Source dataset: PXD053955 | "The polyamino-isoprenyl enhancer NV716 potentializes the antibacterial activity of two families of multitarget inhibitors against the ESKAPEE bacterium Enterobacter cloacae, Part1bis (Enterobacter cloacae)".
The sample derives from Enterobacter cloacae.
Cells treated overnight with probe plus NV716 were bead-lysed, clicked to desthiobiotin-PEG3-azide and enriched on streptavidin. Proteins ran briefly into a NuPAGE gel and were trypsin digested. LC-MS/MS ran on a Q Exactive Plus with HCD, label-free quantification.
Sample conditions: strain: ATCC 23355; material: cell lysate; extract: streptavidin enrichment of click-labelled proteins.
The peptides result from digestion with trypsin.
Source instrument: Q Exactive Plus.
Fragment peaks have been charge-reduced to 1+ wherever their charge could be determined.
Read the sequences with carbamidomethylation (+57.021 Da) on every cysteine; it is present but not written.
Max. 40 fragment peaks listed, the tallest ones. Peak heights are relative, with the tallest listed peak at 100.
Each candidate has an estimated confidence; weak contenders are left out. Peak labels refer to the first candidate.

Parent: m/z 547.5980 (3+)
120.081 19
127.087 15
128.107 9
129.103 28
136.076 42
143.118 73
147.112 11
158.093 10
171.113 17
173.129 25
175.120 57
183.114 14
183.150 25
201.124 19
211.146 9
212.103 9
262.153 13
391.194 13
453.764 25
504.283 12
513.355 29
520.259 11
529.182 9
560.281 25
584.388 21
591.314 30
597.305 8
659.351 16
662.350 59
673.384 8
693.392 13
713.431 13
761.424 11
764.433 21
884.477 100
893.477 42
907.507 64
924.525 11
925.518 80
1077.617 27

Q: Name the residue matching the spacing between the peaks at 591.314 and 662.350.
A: Taking the difference yields 71.036, in agreement with alanine (A), residue mass 71.037.

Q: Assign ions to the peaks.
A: 158.093 [y1-NH3]; 175.120 [y1]; 262.153 [y2]; 391.194 [y3]; 504.283 [y4]; 591.314 [y5]; 662.350 [y6]; 761.424 [y7]

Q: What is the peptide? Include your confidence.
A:
  METTQTSTVASIESR (99%)

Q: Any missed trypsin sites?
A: None were missed.

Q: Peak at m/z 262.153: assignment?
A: Assignment for m/z 262.153: y2, i.e. the last 2 residues (SR), charge 1+.

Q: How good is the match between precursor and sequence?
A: The calculated m/z is 547.5980, so the error is -0.1 ppm.